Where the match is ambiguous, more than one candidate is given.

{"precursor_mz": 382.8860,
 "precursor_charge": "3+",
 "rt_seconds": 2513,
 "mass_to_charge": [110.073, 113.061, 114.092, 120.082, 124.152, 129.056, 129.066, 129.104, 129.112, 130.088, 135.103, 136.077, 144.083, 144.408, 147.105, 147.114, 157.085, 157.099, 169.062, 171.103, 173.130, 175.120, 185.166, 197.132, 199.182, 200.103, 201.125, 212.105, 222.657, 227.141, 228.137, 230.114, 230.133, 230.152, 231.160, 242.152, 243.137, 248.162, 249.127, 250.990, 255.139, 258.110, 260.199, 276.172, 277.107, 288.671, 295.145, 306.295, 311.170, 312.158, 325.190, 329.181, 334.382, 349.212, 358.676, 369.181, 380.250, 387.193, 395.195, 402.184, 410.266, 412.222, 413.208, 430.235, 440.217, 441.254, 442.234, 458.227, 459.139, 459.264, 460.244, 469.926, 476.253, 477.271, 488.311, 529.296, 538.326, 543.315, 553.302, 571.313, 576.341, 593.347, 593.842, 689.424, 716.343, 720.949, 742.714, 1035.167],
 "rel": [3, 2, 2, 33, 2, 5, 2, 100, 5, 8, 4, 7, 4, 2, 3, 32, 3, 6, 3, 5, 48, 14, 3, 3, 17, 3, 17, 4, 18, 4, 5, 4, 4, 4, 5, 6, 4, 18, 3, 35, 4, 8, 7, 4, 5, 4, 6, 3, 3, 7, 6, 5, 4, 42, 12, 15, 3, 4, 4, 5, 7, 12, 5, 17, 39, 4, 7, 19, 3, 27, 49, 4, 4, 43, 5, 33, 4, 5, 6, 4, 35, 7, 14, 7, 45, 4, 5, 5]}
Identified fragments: 147.114 (y1); 248.162 (y2); 349.212 (y3); 477.271 (y4); 576.341 (y5); 288.671 (y5²⁺); 689.424 (y6); 201.125 (b2); 387.193 (b4); 458.227 (b5); 571.313 (b6); 129.104 (y1-H2O); 130.088 (y1-NH3); 230.152 (y2-H2O); 459.264 (y4-H2O); 460.244 (y4-NH3); 230.133 (y4-H2O²⁺); 312.158 (b3-H2O); 369.181 (b4-H2O); 440.217 (b5-H2O); 553.302 (b6-H2O); 173.130 (a2); 430.235 (a5); 543.315 (a6); 129.066 (GA internal); 212.105 (QT-H2O internal); 228.137 (VQ internal); 230.114 (QT internal); 242.152 (GAL internal); 243.137 (LE internal); 258.110 (EGA internal)
What it could be:
1. SLEGALVQTTK [near certain, 99%]
Molecular formula: C49H87N13O18; Cleavages seen: 8 of 10; Observed mass: 1145.636 Da

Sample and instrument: The biological source of the sample is Homo sapiens. The proteins were cleaved with trypsin. Precursor fragmentation: HCD.